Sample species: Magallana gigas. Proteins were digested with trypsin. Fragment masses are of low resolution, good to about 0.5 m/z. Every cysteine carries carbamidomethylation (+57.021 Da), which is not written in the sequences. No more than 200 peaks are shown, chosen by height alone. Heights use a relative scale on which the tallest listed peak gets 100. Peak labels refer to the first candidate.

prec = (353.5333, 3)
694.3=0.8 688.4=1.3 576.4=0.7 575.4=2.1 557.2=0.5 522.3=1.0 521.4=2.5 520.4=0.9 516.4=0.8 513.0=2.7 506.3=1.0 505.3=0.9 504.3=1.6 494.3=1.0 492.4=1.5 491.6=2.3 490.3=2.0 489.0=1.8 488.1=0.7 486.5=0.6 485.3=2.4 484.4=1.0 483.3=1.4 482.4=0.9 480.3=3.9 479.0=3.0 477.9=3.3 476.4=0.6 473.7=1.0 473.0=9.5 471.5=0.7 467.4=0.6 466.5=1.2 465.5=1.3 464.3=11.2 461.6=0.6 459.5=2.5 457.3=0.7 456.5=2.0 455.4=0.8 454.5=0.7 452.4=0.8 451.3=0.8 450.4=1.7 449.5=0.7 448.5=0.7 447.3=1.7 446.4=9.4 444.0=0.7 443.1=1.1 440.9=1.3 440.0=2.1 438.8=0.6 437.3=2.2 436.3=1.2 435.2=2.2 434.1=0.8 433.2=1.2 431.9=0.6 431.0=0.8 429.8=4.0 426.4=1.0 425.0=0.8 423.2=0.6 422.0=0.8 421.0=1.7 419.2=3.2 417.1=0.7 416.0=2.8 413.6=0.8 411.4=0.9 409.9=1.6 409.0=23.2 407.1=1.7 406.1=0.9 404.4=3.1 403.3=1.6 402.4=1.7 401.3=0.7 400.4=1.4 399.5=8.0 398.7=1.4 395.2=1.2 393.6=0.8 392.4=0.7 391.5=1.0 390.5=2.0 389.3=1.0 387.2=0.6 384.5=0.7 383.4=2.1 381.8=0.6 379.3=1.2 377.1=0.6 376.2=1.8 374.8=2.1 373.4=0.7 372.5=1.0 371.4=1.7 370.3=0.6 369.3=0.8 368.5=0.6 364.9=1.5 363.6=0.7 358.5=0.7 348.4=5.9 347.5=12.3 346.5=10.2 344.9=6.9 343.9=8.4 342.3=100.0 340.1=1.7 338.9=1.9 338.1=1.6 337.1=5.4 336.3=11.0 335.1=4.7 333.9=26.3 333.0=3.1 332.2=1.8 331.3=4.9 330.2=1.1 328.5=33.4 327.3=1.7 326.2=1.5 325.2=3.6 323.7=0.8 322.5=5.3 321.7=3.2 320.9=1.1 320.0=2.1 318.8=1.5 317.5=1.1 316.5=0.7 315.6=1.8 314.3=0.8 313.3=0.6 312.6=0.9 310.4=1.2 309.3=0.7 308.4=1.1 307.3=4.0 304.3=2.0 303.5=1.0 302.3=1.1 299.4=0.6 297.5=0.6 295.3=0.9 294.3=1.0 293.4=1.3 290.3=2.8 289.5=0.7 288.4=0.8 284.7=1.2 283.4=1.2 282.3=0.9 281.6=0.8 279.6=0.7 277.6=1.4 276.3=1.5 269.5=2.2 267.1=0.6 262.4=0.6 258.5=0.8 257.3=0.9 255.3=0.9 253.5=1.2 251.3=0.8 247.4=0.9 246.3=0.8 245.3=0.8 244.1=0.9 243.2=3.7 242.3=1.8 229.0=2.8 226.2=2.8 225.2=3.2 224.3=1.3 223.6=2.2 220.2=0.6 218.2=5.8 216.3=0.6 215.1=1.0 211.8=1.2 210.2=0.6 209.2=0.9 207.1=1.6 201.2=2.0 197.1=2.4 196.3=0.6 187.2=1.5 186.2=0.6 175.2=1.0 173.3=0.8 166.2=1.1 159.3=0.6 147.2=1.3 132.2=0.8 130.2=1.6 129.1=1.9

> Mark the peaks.
218.2: y2 +AK, 331.3: y3 +I, 446.4: y4 +D, 575.4: y5 +E, 409.0: y7 2+ +KL, 473.0: y8 2+ +Q, 243.2: b2 +NQ, 347.5: parent-H2O 3+, 447.3: y4 isotope, 576.4: y5 isotope

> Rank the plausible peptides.
1) NQKLEDIAK	confident